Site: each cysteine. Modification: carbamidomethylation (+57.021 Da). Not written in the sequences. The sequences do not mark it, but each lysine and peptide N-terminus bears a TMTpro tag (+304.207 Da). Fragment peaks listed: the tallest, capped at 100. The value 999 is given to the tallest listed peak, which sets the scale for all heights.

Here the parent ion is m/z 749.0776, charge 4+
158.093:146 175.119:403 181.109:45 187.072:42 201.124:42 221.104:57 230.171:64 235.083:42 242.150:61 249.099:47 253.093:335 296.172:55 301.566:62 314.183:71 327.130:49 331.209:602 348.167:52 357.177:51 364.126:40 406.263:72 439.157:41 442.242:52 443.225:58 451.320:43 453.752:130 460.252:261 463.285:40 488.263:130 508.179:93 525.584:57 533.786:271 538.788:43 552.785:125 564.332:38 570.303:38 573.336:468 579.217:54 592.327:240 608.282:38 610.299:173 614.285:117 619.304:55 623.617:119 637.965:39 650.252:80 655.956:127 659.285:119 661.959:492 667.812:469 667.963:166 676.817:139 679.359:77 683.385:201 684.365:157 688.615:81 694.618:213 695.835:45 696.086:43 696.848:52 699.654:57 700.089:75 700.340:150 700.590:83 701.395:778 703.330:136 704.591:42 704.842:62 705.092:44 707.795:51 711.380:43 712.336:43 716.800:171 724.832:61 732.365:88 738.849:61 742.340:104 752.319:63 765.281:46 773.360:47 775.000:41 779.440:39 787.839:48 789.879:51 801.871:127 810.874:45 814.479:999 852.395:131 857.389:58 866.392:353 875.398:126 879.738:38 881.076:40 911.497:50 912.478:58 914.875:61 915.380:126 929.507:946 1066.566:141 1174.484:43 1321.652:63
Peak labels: y1+ 175.119 | y3+ 331.209 | y4+ 460.252 | y5+ 573.336 | y6+ 701.395 | y7+ 814.479 | y8+ 929.507 | y9+ 1066.566 | y9++ 533.786 | b1+ 406.263 | b2+ 463.285 | b3+ 592.327 | b4+ 679.359 | b6++ 453.752 | b9++ 659.285 | b10++ 716.800 | b11++ 752.319 | b12++ 787.839 | y1-NH3+ 158.093 | y3-NH3+ 314.183 | y4-H2O+ 442.242 | y4-NH3+ 443.225 | y6-H2O+ 683.385 | y6-NH3+ 684.365 | y8-H2O+ 911.497 | y8-NH3+ 912.478 | y12-H3PO4+ 1321.652 | y13-H3PO4++ 696.848 | y14-H3PO4++ 732.365 | y15-H3PO4++ 789.879 | b7-H3PO4++ 488.263 | b8-H3PO4++ 552.785 | b9-H3PO4++ 610.299 | b10-H3PO4++ 667.812 | b10-H2O++ 707.795 | b11-H3PO4++ 703.330 | b12-H3PO4++ 738.849 | b15-H3PO4++ 915.380 | a3+ 564.332 | int(GE) 187.072 | int(IQ) 242.150 | int(HD) 253.093 | int(DIQ) 357.177 | int(GEHD) 439.157
Suggested sequence: TGESARS[Phospho]EDDAAS[Phospho]GEHDIQIEGVR 98%
Mods: phosphorylation on S7 and phosphorylation on S13
Calculated mass: 2992.2773 Da
Share of listed intensity explained: 65%
Cleavages seen: 17 of 23
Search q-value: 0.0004
From protein: Synaptic vesicle 2-related protein (Svop, Q8BFT9)
Protein positions: 19-42
Order not shown by the fragments: A5-R6, S7-D9, S13-E15, G22-V23

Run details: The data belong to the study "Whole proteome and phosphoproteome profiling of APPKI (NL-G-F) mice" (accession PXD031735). Taxonomy: Mus musculus. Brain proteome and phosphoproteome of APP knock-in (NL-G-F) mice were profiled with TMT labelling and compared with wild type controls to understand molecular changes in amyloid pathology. Experimental condition: material: brain. The protease here was trypsin. MS instrument: Q Exactive HF | fragmentation: HCD.